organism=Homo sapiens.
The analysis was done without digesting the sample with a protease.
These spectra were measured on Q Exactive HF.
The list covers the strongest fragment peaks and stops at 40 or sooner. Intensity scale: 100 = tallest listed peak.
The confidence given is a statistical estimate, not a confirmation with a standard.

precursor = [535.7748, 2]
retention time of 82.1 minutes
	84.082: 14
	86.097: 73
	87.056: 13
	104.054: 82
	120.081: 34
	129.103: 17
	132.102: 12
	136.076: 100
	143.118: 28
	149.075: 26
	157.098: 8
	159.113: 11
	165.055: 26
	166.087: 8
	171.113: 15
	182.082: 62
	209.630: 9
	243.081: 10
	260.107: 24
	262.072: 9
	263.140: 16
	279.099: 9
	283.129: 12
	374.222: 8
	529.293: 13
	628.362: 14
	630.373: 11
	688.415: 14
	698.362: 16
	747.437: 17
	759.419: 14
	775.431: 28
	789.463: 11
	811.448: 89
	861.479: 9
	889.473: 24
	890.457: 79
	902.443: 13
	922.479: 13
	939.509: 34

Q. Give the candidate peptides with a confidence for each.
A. MQIRVFNY 99%

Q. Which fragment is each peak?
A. 182.082 (y1) | 698.362 (y5) | 811.448 (y6) | 939.509 (y7) | 260.107 (b2) | 529.293 (b4) | 628.362 (b5) | 775.431 (b6) | 889.473 (b7) | 279.099 (y2-NH3) | 922.479 (y7-NH3) | 243.081 (b2-NH3) | 747.437 (a6) | 861.479 (a7) | 86.097 (L/I immonium) | 87.056 (N immonium) | 104.054 (M immonium) | 120.081 (F immonium) | 136.076 (Y immonium)

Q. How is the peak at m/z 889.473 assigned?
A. At m/z 889.473: b7, corresponding to the first 7 residues (MQIRVFN), charge 1+.

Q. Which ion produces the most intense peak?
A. m/z 136.076 is due to Y immonium, that is, the immonium ion of tyrosine.